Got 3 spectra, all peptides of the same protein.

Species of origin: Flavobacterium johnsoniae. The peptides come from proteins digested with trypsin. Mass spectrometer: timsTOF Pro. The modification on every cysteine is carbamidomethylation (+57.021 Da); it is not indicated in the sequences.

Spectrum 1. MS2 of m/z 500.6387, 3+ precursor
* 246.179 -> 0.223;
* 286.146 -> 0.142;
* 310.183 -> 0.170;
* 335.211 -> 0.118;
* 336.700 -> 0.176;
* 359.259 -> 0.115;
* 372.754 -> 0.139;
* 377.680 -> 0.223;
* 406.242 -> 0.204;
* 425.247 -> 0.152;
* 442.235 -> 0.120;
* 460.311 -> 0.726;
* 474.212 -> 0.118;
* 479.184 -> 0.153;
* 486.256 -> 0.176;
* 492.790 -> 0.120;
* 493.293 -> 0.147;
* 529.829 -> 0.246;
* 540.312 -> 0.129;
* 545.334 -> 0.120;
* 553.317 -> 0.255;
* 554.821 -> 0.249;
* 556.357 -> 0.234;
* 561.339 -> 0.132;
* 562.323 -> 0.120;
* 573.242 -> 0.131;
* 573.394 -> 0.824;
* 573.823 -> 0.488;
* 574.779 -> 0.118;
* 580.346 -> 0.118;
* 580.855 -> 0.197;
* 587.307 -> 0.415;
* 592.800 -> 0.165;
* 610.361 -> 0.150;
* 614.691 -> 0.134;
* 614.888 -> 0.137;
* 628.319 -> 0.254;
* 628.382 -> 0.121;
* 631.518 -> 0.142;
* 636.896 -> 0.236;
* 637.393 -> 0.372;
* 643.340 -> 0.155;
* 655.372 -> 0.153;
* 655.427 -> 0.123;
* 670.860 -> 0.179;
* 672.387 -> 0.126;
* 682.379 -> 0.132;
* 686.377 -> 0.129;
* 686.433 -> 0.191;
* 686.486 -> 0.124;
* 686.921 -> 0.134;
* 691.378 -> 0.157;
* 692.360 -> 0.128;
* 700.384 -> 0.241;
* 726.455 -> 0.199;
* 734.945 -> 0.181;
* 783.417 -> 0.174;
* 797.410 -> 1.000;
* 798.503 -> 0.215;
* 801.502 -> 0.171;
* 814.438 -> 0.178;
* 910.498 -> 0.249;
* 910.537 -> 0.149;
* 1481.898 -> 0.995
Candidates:
1) QVLTKEDIITIVK (near certain, 99%)
Annotated peaks:
246.179 y2
359.259 y3
425.247 b4-NH3
460.311 y4
486.256 internal KEDI
529.829 y9++
562.323 b10-H2O++
573.394 y5
580.346 y10++
628.382 y11-NH3++
636.896 y11++
682.379 b6-NH3
686.433 y12++
686.486 y6
797.410 b7-NH3
801.502 y7
814.438 b7
910.498 b8-NH3

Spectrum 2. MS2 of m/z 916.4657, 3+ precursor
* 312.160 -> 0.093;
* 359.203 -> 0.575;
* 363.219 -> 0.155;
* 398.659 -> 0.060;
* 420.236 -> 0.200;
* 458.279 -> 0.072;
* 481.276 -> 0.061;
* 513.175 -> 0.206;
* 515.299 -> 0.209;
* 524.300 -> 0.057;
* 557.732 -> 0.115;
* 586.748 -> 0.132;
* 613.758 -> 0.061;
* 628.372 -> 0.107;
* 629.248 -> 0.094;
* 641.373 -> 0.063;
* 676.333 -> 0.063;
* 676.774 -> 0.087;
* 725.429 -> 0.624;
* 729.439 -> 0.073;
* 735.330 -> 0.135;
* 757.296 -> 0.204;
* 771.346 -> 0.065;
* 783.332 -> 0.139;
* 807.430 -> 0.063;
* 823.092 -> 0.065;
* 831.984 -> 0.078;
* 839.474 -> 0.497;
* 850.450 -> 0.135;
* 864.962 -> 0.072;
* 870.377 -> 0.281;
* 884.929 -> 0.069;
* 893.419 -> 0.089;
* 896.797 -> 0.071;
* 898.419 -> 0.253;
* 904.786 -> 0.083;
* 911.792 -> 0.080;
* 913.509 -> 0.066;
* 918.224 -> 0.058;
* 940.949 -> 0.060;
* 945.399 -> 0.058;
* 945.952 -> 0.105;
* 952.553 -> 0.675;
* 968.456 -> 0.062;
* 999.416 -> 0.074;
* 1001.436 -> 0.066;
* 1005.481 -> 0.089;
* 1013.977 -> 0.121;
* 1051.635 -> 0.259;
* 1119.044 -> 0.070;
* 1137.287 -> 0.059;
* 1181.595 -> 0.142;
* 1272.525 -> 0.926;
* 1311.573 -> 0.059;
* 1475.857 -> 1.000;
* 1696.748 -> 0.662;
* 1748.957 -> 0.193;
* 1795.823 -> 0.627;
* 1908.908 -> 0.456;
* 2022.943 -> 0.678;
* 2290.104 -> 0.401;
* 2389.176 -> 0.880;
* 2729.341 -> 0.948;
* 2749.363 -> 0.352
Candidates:
1) HEDMPFLEDGTPVDIVLNPLGVPSR (near certain, 99%)
Annotated peaks:
359.203 y3
363.219 y7++
420.236 y8++
458.279 y4
513.175 b4
515.299 y5
557.732 b9++
628.372 y6
725.429 y7
757.296 b6
783.332 b14-H2O++
839.474 y8
870.377 b7
898.419 b16++
945.952 b17-H2O++
952.553 y9
999.416 b8
1051.635 y10
1272.525 b11
1475.857 y14
1696.748 b15
1748.957 y17
1795.823 b16
1908.908 b17
2022.943 b18
2290.104 b21
2389.176 b22

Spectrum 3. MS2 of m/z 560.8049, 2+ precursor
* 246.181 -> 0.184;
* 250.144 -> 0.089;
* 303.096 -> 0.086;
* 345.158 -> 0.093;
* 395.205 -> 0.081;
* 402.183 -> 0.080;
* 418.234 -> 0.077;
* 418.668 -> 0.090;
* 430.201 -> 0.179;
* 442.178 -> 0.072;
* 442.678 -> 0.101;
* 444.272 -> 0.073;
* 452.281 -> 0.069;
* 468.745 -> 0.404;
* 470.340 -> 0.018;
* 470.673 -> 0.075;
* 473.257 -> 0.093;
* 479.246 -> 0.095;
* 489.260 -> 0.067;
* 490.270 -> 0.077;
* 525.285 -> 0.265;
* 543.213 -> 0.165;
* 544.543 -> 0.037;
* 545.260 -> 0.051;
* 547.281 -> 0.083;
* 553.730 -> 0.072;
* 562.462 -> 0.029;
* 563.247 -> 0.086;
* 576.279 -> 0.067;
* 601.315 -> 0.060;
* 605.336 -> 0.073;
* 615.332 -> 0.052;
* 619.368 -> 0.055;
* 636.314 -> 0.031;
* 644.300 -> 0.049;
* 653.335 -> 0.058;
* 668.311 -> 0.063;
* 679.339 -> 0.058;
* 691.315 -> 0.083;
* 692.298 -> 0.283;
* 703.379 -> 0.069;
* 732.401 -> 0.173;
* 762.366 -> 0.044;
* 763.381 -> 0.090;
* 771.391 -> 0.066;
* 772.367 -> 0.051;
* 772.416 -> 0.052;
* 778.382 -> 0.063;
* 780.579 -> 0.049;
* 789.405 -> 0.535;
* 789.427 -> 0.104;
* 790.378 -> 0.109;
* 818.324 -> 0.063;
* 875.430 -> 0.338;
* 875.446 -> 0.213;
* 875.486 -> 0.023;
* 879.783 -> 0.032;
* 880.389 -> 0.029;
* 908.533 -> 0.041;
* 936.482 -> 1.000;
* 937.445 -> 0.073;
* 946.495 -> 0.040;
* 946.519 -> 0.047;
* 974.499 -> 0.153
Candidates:
1) AIFGDKAGDVK (near certain, 99%)
Annotated peaks:
246.181 y2
395.205 y8++
418.234 y4
468.745 y9++
479.246 b10-NH3++
489.260 y5
525.285 y10++
703.379 b7
732.401 y7
771.391 y8-H2O
789.405 y8
875.430 b9
936.482 y9
974.499 b10

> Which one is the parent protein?
DNA-directed RNA polymerase subunit beta (rpoB, A5FIJ3).

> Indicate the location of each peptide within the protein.
QVLTKEDIITIVK (378-390), AIFGDKAGDVK (869-879), HEDMPFLEDGTPVDIVLNPLGVPSR (1065-1089).

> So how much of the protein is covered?
They cover 4% of the protein, 49 of its 1270 residues.